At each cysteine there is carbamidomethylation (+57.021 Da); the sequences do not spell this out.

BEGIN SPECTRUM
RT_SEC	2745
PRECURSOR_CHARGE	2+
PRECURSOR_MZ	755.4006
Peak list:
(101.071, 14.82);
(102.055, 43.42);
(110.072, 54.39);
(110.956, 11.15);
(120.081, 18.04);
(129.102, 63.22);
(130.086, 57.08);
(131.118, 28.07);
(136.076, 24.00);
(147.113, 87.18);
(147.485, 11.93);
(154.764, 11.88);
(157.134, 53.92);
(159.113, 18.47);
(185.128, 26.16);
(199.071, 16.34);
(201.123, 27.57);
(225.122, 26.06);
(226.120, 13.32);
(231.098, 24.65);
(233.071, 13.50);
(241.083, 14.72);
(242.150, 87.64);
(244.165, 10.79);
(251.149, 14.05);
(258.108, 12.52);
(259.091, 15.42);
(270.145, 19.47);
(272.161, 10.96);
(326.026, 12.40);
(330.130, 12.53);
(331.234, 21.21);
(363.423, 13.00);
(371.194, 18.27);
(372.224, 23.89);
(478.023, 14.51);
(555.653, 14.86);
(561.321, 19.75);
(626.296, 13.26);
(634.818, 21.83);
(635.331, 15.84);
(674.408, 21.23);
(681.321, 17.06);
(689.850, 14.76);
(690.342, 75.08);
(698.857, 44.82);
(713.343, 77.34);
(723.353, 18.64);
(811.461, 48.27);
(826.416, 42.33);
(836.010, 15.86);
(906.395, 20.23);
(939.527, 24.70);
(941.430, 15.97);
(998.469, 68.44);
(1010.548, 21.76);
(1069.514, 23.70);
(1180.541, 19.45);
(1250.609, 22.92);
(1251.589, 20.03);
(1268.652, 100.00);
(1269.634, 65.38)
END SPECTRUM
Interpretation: IQEEAQHLTEAIK
Match confidence: 0.99
Could also be: none
Mods: none
Error: +2.1 ppm
Backbone bonds with an ion: 11 of 12
Protein: Cytochrome P450 2J2 (CYP2J2, P51589)
Residues: 159-171
Taxon: Homo sapiens
Precursor neutral mass: 1508.787 Da
Stretches of unproven order: T9-E10
Ions assigned:
1268.652: y11
242.150: b2
147.113: y1
690.342: y12-17(2+)
129.102: y1-18
130.086: y1-17
110.072: imm H
157.134: int(AI-28)
811.461: y7
698.857: y12(2+)
102.055: imm E
185.128: int(AI)
225.122: b2-17
939.527: y8
231.098: int(TE)
1250.609: b11
634.818: y11(2+)
1010.548: y9
674.408: y6
331.234: y3
561.321: y5
371.194: b3
681.321: b6-18
259.091: int(EE)
101.071: imm Q
689.850: y12-18(2+)
241.083: int(EE-18)
251.149: int(HL)
330.130: int(EEA)
258.108: int(QE)

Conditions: The sample under study is from Homo sapiens. Sample conditions: method: Q Exactive, LC-MS/MS. Proteins were cut into peptides with trypsin. Spectra were acquired by HCD fragmentation.